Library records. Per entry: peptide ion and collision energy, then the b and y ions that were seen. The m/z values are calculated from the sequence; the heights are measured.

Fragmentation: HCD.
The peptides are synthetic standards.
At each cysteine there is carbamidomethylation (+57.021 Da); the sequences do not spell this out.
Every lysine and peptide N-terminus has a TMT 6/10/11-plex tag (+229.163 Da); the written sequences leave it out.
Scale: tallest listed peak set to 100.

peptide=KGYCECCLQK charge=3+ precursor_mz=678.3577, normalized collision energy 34
294.218:15 = b1^2
322.728:10 = b2^2
376.276:87 = y1
404.260:25 = b3^2
484.275:36 = b4^2
504.334:100 = y2
548.797:77 = b5^2
587.428:15 = b1
617.418:59 = y3
628.812:60 = b6^2
708.827:92 = b7^2
765.369:49 = b8^2
777.449:39 = y4
807.513:7 = b3
829.399:61 = b9^2
937.480:50 = y5
1066.522:14 = y6
1096.586:11 = b5
1226.553:6 = y7

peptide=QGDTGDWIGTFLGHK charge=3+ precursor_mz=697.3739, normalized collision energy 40
120.081:18 = Imm-F
257.171:16 = y2^2
285.682:11 = y3^2
342.224:3 = y4^2
358.229:8 = b1
376.276:45 = y1
415.250:3 = b2
513.335:19 = y2
530.277:19 = b3
570.356:39 = y3
631.325:6 = b4
683.440:17 = y4
688.346:6 = b5
803.373:100 = b6
830.509:6 = y5
931.556:3 = y6
988.578:9 = y7
989.453:33 = b7
1102.537:4 = b8
1159.558:3 = b9
1260.606:2 = b10

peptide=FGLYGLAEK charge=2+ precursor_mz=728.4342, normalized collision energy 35
376.276:93 = y1
377.239:69 = b1
434.260:62 = b2
505.318:49 = y2
547.344:100 = b3
576.355:66 = y3
689.440:21 = y4
710.407:57 = b4
746.461:89 = y5
767.429:41 = b5
880.513:39 = b6
909.524:61 = y6
951.550:21 = b7
1022.608:11 = y7
1079.630:41 = y8
1080.593:37 = b8

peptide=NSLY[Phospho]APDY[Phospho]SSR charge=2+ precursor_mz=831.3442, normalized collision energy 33
175.119:46 = y1
262.151:20 = y2
344.213:66 = b1
349.183:22 = y3
431.245:46 = b2
544.329:43 = b3
592.213:100 = y4
707.240:4 = y5
787.359:61 = b4
804.292:58 = y6
858.396:60 = b5
875.329:42 = y7
1070.476:48 = b7
1118.359:22 = y8
1231.443:14 = y9
1313.505:5 = b8
1318.475:17 = y10
1487.569:8 = b10

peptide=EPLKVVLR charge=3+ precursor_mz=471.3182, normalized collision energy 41
175.119:81 = y1
288.203:7 = y2
359.213:61 = b1
387.271:8 = y3
422.303:5 = y5^2
456.266:14 = b2
463.807:100 = b4^2
478.845:2 = y6^2
486.340:10 = y4
513.342:58 = b5^2
527.371:74 = y7^2
562.876:22 = b6^2
843.598:3 = y5
926.608:2 = b4
956.682:2 = y6
1025.676:4 = b5
1053.735:7 = y7

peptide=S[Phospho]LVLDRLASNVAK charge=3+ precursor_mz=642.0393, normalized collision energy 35
376.276:77 = y1
397.169:15 = b1
447.313:60 = y2
497.270:18 = b6^2
544.343:100 = y8^2
546.381:80 = y3
553.812:9 = b7^2
589.331:13 = b8^2
601.856:19 = y9^2
658.398:29 = y10^2
660.424:15 = y4
689.868:10 = b10^2
707.933:22 = y11^2
722.405:10 = b4
739.402:19 = b11^2
747.456:20 = y5
764.475:36 = y12^2
774.921:7 = b12^2
818.493:14 = y6
931.577:12 = y7

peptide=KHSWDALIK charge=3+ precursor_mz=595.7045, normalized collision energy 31
294.218:5 = b1^2
362.747:14 = b2^2
376.276:42 = y1
406.263:23 = b3^2
489.360:30 = y2
499.303:14 = b4^2
531.313:3 = y7^2
556.816:100 = b5^2
587.428:5 = b1
592.335:39 = b6^2
599.843:4 = y8^2
602.444:17 = y3
648.877:42 = b7^2
673.481:42 = y4
705.419:19 = b8^2
724.487:3 = b2
788.508:20 = y5
974.587:13 = y6
1061.619:9 = y7
1112.625:2 = b5
1198.678:5 = y8
1296.746:2 = b7

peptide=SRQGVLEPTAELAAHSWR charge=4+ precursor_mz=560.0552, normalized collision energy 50
175.119:48 = y1
237.155:4 = b2^2
293.148:11 = y4^2
317.202:4 = b1
328.667:2 = y5^2
329.695:14 = b4^2
361.198:13 = y2
379.230:29 = b5^2
435.772:39 = b6^2
448.230:38 = y3
473.303:8 = b2
500.293:100 = b7^2
548.819:36 = b8^2
585.289:10 = y4
599.343:28 = b9^2
601.362:2 = b3
634.862:9 = b10^2
656.326:17 = y5
658.383:4 = b4
699.383:7 = b11^2
727.363:18 = y6
757.452:14 = b5
840.448:5 = y7
870.536:10 = b6
969.490:3 = y8
999.578:24 = b7
1040.527:2 = y9
1141.575:1 = y10
1197.679:2 = b9
1268.716:1 = b10

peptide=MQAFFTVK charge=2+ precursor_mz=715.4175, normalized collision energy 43
361.211:98 = b1
376.276:100 = y1
475.344:33 = y2
489.269:85 = b2
560.306:63 = b3
576.392:33 = y3
707.375:46 = b4
723.460:22 = y4
854.443:22 = b5
870.529:13 = y5
941.566:9 = y6
955.491:16 = b6
1054.559:3 = b7
1069.624:5 = y7

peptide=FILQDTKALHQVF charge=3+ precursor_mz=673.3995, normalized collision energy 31
166.086:14 = y1
265.155:3 = y2
377.239:6 = b1
393.213:11 = y3
490.323:6 = b2
530.272:20 = y4
586.853:11 = y8^2
652.903:23 = b7^2
688.421:60 = b8^2
731.465:9 = b4
744.963:100 = b9^2
813.493:57 = b10^2
846.492:14 = b5
877.522:6 = b11^2

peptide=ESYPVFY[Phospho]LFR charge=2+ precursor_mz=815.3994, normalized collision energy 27
175.119:81 = y1
322.187:18 = y2
359.213:86 = b1
435.271:10 = y3
446.245:61 = b2
609.308:100 = b3
678.301:9 = y4
706.361:5 = b4
805.429:33 = b5
825.370:18 = y5
952.498:15 = b6
1021.491:66 = y7
1184.554:13 = y8
1195.527:12 = b7
1271.586:24 = y9
1308.611:15 = b8
1455.680:12 = b9

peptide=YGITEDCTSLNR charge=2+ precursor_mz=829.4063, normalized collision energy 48
175.119:100 = y1
289.162:21 = y2
393.234:54 = b1
402.246:11 = y3
450.255:89 = b2
489.278:10 = y4
563.339:55 = b3
590.326:9 = y5
664.387:26 = b4
750.356:26 = y6
793.429:12 = b5
865.383:3 = y7
908.456:23 = b6